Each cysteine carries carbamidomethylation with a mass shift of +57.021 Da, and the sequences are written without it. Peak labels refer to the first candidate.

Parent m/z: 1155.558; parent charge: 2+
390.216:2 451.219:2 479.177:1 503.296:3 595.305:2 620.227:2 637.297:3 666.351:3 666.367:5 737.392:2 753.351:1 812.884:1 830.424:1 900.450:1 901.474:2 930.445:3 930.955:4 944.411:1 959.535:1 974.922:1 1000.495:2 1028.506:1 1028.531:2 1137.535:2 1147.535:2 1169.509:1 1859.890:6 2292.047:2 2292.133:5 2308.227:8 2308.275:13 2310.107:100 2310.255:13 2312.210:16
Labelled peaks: {"390.22": "y3", "503.30": "y4", "666.35": "y5", "737.39": "y6", "900.45": "y7", "1028.51": "y8", "1859.89": "y16", "930.45": "y16²⁺", "451.22": "b4", "637.30": "b5", "1169.51": "b11", "2310.11": "precursor"}
Peptide candidates:
1) LSSYWGSSSDVIQYAYLSQR (90%)
PTMs: none
Monoisotopic mass: 2309.0964 Da
Intensity explained: 59%
Bond coverage: 9 of 19
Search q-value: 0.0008
Stretches of unproven order: L1-Y4, G6-V11, S18-R20

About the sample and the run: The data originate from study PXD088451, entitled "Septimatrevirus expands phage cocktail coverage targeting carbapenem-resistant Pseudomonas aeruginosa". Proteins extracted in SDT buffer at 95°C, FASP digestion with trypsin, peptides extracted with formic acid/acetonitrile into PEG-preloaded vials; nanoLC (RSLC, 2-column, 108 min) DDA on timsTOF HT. Enzyme used for proteolysis: trypsin. Recorded on timsTOF HT.